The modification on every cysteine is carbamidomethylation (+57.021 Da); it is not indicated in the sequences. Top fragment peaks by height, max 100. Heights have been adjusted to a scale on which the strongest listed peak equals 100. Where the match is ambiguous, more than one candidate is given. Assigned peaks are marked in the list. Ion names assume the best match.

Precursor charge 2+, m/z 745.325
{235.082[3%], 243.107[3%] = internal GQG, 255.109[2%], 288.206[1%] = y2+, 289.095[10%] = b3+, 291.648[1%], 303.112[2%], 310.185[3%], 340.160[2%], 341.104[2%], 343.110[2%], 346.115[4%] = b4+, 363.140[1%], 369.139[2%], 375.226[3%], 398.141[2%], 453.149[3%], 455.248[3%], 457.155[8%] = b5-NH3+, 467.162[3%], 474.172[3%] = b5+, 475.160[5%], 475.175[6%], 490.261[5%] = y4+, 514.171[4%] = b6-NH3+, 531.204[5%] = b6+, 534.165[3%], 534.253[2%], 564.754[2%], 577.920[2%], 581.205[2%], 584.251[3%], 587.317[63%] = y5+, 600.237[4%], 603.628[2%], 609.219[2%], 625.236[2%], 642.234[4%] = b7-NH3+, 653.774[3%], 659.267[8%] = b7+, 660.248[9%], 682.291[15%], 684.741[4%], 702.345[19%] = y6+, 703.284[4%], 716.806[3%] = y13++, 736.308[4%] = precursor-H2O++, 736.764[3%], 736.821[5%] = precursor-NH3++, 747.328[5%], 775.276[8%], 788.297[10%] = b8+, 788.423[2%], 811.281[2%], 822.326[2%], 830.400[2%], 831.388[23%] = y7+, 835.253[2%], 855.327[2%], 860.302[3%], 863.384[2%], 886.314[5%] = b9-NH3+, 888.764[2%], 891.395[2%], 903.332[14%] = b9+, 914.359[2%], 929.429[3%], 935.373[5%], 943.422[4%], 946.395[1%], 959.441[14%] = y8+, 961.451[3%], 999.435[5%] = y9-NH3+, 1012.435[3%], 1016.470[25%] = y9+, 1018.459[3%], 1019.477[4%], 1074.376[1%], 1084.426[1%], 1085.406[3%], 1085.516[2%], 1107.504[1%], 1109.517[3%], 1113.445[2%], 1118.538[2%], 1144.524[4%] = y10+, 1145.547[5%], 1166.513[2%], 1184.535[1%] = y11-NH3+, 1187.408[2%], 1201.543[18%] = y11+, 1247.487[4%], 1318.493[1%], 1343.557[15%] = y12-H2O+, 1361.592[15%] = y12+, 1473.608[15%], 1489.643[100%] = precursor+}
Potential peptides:
1. GACGQGQEDPN(deam)SLR [high, 85%]
Molecular formula: C57H92N20O25S; Protein: Serine protease HTRA1 (HTRA1, Q92743); Protein positions: 153-166; Order taken from the database: N11-S12, L13-R14

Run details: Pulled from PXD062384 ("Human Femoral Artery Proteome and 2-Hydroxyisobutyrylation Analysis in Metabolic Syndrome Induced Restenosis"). This one is from Homo sapiens. The peptides come from proteins digested with trypsin. Which instrument? timsTOF Pro. These are deconvoluted peaks, so an ion of higher charge, the precursor included, can appear at its 1+ m/z.